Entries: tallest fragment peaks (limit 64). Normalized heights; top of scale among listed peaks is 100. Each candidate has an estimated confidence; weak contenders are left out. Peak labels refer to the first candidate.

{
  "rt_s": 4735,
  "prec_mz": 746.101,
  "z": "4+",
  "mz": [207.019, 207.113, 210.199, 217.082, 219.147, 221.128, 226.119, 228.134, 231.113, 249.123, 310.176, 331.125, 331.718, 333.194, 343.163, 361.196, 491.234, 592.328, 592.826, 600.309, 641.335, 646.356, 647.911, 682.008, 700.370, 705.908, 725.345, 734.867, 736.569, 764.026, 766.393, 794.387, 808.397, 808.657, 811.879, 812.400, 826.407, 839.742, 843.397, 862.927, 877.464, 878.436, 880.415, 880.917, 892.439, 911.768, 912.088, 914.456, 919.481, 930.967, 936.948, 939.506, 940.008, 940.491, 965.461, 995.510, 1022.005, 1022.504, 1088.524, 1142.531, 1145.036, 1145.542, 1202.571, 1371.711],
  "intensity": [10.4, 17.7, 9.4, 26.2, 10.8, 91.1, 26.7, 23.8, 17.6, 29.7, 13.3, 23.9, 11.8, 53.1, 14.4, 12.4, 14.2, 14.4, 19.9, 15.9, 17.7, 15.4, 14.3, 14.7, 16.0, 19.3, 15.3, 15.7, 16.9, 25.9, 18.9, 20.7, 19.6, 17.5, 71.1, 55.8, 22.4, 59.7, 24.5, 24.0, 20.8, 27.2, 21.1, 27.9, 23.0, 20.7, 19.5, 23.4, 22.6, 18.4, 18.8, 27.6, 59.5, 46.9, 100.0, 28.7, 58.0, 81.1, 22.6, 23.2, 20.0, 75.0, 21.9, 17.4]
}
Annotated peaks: 333.194 [y2 +WK], 811.879 [y13++], 880.415 [y14++ +H], 936.948 [y15++ +L], 965.461 [y16++ +G], 1022.005 [y17++ +L], 725.345 [y18+++ +M], 1145.036 [y19++ +D], 249.123 [b2 +FT], 1202.571 [b21++], 231.113 [b2-H2O], 843.397 [b15-NH3++], 221.128 [a2], 331.125 [internal TDN], 343.163 [internal DNL], 880.917 [y14++ 13C], 1022.504 [y17++ 13C], 1145.542 [y19++ 13C]
Ranked matches: {"FTTDNLDMLGLHMNVERSLSEDEWK isolated at M+1": "85%", "FTTDN[+0.9840]LDMLGLHMNVERSLSEDEWK": "5%"}
Mods: none
Elemental formula: C128H198N34O44S2
Bonds covered: 10 of 24
Observed mass: 2980.375 Da (M+1 peak)

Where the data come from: The biological source of the sample is Homo sapiens. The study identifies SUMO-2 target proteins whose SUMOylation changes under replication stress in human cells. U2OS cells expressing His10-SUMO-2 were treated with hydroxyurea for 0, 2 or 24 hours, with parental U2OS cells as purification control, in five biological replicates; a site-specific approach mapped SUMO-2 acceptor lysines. Digested with trypsin. Acquired with HCD fragmentation.